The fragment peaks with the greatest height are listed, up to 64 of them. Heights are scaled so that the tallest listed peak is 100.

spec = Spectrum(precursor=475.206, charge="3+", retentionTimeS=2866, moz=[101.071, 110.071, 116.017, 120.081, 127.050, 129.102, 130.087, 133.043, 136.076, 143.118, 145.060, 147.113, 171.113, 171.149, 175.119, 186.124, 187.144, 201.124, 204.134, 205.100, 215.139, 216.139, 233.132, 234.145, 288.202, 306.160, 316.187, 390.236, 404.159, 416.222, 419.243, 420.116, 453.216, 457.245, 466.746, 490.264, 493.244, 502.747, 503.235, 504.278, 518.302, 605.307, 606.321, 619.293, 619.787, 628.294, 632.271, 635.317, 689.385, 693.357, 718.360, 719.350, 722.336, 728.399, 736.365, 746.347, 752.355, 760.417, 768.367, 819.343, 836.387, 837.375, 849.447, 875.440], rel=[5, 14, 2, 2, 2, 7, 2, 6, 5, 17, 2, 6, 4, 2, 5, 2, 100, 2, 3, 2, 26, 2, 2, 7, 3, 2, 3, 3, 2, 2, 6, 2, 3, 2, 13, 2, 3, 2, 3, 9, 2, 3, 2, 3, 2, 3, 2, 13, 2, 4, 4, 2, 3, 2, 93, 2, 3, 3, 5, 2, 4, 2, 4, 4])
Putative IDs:
* C[Carbamidomethyl]GSDVHYYTHGK (90%)
Modified residues: carbamidomethylation on C1
Elemental formula: C61H86N18O20S
Theoretical neutral mass: 1422.5986 Da
Intensity explained: 13%
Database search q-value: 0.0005
Precursor neutral mass: 1422.596 Da
Termini: one end was not made by the enzyme
Marked peaks: 110.07 is H immonium; 129.10 is y1-H2O; 130.09 is y1-NH3; 133.04 is a1; 136.08 is Y immonium; 147.11 is y1; 186.12 is y2-H2O; 204.13 is y2; 420.12 is b4; 453.22 is y7^2+; 502.75 is y8^2+; 605.31 is y5; 768.37 is y6

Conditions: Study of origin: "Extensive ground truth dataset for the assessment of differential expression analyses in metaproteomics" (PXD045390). Protease used: trypsin. The mass spectrometer used was Orbitrap Exploris 480, with HCD as the fragmentation method.